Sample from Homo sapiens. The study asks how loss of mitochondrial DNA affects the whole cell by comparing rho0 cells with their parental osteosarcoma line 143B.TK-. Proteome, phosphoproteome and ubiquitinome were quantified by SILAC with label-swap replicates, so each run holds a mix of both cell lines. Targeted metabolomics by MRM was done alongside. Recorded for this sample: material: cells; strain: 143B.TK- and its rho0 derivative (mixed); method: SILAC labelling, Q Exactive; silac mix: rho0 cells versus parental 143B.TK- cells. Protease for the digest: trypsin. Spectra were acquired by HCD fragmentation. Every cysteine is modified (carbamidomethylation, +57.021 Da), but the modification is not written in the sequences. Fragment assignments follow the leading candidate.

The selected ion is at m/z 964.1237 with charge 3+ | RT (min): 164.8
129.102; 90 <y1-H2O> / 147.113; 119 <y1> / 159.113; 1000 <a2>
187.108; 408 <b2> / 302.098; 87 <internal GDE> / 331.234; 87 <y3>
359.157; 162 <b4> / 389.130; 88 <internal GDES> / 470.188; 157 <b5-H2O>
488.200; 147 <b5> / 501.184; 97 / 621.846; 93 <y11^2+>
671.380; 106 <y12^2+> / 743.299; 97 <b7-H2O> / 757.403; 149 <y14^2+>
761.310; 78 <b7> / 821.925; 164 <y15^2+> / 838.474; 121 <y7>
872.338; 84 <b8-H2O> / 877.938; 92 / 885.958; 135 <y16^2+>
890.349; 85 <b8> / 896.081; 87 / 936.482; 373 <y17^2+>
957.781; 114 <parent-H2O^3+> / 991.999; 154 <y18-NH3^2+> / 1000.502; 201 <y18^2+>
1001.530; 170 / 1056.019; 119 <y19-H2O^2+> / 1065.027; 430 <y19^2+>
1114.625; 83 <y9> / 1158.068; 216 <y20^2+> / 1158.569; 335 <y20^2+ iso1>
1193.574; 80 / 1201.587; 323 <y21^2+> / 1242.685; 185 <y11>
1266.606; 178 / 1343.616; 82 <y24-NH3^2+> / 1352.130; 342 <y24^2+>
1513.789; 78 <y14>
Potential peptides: {"SVGDESWEQTQEGDVGALYHEQLALK with an M+1 precursor": 0.90}
Molecular formula: C125H189N33O46; Matched intensity: 90%; Cleavages seen: 16 of 25; Source protein: Small subunit processome component 20 homolog (UTP20, O75691); Protein's organism: Homo sapiens